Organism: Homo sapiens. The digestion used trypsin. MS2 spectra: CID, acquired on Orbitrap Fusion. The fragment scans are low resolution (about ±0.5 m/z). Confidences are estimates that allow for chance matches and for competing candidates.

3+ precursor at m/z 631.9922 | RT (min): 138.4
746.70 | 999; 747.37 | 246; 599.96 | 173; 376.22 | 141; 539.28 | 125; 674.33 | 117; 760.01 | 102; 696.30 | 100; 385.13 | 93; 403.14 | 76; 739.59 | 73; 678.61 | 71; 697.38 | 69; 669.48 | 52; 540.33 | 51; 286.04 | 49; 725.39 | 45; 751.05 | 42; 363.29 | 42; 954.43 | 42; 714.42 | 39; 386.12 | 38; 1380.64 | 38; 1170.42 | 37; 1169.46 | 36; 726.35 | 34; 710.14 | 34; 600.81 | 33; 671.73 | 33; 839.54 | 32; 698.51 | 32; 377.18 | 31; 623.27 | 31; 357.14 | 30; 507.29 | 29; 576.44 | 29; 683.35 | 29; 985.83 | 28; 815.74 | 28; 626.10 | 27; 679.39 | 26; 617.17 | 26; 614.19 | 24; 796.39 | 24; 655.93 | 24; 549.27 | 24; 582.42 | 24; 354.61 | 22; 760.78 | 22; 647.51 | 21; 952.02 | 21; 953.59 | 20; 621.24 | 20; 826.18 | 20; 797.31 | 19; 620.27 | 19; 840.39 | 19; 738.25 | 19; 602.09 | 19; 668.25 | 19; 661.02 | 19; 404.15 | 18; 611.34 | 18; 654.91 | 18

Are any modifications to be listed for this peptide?
Yes (a TMT 6/10/11-plex tag on K14).

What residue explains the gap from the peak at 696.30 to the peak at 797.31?
The two peaks differ by 101.01; this matches threonine (T), residue mass 101.05.

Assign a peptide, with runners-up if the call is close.
- SESVPPVTDWAWYK[TMT6plex]: 99%

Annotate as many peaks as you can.
376.22	y1
539.28	y2
725.39	y3
363.29	y3++
796.39	y4
549.27	y6++
599.96	y7++
746.70	y10++
839.54	y12++
403.14	b4
696.30	b7
797.31	b8
1169.46	b11
760.01	b13++
286.04	b3-H2O
385.13	b4-H2O
377.18	y1 13C
404.15	b4 13C
540.33	y2 13C

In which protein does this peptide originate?
Basigin (BSG, P35613), residues 244 to 257.

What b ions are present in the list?
b4, b7, b8, b11 and b13.

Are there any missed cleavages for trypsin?
No missed cleavages.

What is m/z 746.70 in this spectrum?
The signal at m/z 746.70 is annotated y10++: the last 10 residues (PPVTDWAWYK), charge 2+.